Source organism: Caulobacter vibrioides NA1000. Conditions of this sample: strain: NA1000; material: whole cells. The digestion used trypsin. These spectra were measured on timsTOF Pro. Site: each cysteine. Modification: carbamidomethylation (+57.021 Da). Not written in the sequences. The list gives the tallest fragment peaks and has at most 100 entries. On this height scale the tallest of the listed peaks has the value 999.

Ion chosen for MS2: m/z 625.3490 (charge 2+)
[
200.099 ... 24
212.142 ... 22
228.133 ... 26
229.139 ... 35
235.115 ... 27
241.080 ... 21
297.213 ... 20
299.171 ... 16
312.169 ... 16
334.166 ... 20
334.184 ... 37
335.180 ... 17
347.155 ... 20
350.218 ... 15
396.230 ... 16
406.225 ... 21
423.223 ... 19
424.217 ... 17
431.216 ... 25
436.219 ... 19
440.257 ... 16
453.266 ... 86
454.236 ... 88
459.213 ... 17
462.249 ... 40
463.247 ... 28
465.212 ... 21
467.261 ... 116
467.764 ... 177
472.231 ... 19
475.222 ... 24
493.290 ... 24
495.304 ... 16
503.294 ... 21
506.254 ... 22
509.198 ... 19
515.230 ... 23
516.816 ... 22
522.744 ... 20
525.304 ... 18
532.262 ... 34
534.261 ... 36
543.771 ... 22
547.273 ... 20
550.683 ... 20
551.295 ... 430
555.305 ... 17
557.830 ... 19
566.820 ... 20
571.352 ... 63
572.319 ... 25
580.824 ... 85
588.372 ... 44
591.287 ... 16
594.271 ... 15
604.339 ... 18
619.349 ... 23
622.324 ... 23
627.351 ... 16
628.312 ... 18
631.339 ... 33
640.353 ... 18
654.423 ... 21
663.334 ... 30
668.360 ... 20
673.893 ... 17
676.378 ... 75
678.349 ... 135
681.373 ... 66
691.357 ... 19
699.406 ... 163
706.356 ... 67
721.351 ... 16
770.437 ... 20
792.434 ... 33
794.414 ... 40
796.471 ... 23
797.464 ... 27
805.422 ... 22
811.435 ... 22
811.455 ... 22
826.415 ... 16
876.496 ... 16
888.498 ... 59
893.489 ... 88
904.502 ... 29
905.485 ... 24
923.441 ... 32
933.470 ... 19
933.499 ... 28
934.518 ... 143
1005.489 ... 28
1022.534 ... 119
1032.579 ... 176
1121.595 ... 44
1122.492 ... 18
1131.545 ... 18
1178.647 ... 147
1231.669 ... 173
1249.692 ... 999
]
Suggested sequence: KVETLQPHVQA
Posterior probability: 99%
Also possible: n/a
Elemental formula: C55H92N16O17 | Bonds covered: 10 of 10 | Protein's organism: Caulobacter vibrioides | Precursor neutral mass: 1248.683 Da | Order not fixed by the main ion series: none
Peak labels: 454.236 y4, 551.295 y5, 792.434 y7, 893.489 y8, 1022.534 y9, 1121.595 y10, 571.352 b5, 699.406 b6, 796.471 b7, 933.499 b8, 467.261 b8^2, 1032.579 b9, 580.824 b10^2, 299.171 y3-18, 534.261 y5-17, 1005.489 y9-17, 440.257 b4-18, 572.319 b10-17^2, 1249.692 parent, 462.249 int(QPHV)